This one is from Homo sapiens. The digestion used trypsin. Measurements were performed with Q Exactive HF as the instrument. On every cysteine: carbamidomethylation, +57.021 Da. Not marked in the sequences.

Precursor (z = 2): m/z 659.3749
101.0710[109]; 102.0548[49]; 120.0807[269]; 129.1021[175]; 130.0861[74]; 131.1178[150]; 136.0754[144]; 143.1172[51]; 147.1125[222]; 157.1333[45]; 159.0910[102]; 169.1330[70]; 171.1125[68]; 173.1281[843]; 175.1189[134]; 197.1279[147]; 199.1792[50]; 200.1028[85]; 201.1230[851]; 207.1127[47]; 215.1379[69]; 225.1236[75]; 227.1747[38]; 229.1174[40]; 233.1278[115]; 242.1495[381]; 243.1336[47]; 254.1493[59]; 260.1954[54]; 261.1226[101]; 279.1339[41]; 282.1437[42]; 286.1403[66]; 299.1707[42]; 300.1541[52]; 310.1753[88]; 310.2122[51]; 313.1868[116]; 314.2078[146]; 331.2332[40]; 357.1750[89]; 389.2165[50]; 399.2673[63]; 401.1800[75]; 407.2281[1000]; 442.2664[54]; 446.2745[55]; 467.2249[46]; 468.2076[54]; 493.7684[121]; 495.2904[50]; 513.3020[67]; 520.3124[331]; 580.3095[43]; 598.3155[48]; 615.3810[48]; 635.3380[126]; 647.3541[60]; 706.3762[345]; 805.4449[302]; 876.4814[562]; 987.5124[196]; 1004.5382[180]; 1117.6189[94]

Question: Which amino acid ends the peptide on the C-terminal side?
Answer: Lysine, i.e. K.

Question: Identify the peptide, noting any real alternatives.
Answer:
#1 SLLQAVAN[Deamidated]LPYK, 99%

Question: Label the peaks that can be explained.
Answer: 101.0710 -> Imm-Q, 129.1021 -> y1-H2O, 130.0861 -> y1-NH3, 136.0754 -> Imm-Y, 143.1172 -> int(AV-CO), 147.1125 -> y1, 171.1125 -> int(AV), 173.1281 -> a2, 199.1792 -> int(LL-CO), 200.1028 -> int(QA), 201.1230 -> b2, 227.1747 -> int(LL), 229.1174 -> int(N[Deamidated]L), 233.1278 -> int(PY-CO), 242.1495 -> int(LQ), 261.1226 -> int(PY), 286.1403 -> int(VAN[Deamidated]), 299.1707 -> int(QAV), 300.1541 -> int(AN[Deamidated]L), 310.1753 -> y2, 313.1868 -> int(LQA), 314.2078 -> b3, 357.1750 -> int(AVAN[Deamidated]), 389.2165 -> y3-H2O, 407.2281 -> y3, 442.2664 -> b4, 495.2904 -> b5-H2O, 513.3020 -> b5, 520.3124 -> y4, 635.3380 -> y5, 706.3762 -> y6, 805.4449 -> y7, 876.4814 -> y8, 987.5124 -> y9-NH3, 1004.5382 -> y9, 1117.6189 -> y10

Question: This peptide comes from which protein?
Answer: Collagen alpha-1(XII) chain (COL12A1, Q99715), residues 1261 to 1272.

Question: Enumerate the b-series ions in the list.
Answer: b2, b3, b4 and b5.

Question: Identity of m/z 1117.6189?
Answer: m/z 1117.6189 = y10; the last 10 residues (LQAVANLPYK), charge 1+.

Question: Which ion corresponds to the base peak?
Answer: Peak m/z 407.2281 -> y3: the last 3 residues (PYK), charge 1+.